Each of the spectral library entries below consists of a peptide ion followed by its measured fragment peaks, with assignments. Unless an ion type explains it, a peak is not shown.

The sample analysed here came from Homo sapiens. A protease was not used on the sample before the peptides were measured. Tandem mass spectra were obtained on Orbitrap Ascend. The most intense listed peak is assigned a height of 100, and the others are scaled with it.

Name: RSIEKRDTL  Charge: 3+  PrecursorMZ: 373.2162
    1117.632|100 <precursor+>
    958.546|52 <a8+>
    885.491|47 <b7+>
    986.538|39 <b8+>
    968.529|28 <b8-H2O+>
    357.225|18 <b3+>
    486.268|17 <b4+>
    632.373|14 <y5+>
    244.140|11 <b2+>
    329.230|11 <a3+>
    132.102|9 <y1+>
    504.279|9 <y4+>
    868.467|9 <b7-NH3+>
    761.416|9 <y6+>
    458.272|8 <a4+>
    316.690|7 <y5++>
    367.210|6 <precursor-H2O+++>
    233.150|5 <y2+>
    385.736|4 <b6++>
Conf.: 99%

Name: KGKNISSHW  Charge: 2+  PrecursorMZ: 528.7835
    1056.558|100 <precursor+>
    852.471|21 <b8+>
    824.475|11 <a8+>
    928.465|7 <y8+>
    835.447|5 <b8-NH3+>
    519.782|4 <precursor-H2O++>
    159.092|3 <W immonium>
    743.352|3 <y6+>
    342.157|2 <y2+>
    516.219|2 <y4+>
    205.098|2 <y1+>
    110.071|2 <H immonium>
    417.734|1 <b8-H2O++>
    464.735|1 <y8++>
Conf.: 99%

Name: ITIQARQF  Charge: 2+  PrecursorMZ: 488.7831
    762.427|100 <y6+>
    863.475|69 <y7+>
    649.342|69 <y5+>
    521.285|33 <y4+>
    187.144|26 <a2+>
    120.081|16 <F immonium>
    215.139|11 <b2+>
    632.317|9 <y5-NH3+>
    197.129|7 <b2-H2O+>
    450.246|6 <y3+>
    310.212|4 <b3-H2O+>
    846.449|4 <y7-NH3+>
    166.086|4 <y1+>
    242.150|3 <internal IQ>
    406.246|3 <b7++>
    294.146|3 <y2+>
Conf.: 99%